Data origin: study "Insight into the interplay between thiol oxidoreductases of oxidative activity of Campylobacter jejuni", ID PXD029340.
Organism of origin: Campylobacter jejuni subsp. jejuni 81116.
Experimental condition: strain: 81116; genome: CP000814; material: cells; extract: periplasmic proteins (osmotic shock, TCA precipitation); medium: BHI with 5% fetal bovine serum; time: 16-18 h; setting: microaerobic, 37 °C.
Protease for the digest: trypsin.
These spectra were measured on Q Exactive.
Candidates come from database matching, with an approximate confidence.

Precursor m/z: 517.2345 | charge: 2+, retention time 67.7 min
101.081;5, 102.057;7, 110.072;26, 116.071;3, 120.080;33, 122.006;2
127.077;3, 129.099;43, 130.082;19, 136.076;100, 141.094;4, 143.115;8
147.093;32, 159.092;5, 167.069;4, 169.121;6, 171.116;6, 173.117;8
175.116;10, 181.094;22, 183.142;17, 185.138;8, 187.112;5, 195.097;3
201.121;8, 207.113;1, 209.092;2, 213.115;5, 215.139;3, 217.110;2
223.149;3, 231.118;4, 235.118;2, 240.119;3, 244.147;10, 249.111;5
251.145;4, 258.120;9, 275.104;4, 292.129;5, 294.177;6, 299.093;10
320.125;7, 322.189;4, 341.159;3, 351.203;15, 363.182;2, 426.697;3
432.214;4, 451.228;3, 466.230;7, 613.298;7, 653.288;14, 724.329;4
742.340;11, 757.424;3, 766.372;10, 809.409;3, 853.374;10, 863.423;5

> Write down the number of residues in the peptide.
8 residues in total.

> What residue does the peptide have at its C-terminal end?
Lysine, symbol K.

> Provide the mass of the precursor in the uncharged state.
In daltons, 1032.454, from (m/z − 1.00728) × 2.

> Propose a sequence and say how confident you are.
#1 YQEFDGFK (near certain)

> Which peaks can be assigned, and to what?
immonium E 102.057; immonium F 120.080; immonium Y 136.076; b2-NH3 275.104; b2 292.129; int. FDG 320.125; y3 351.203; y7-H2O^2+ 426.697; y4 466.230; y5 613.298; y6-H2O 724.329; y6 742.340; y7-NH3 853.374

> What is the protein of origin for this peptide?
ATP-binding protein (F2N15_00315, A0A6C7UHI9), residues 23 to 30 (shared; other genes: 24).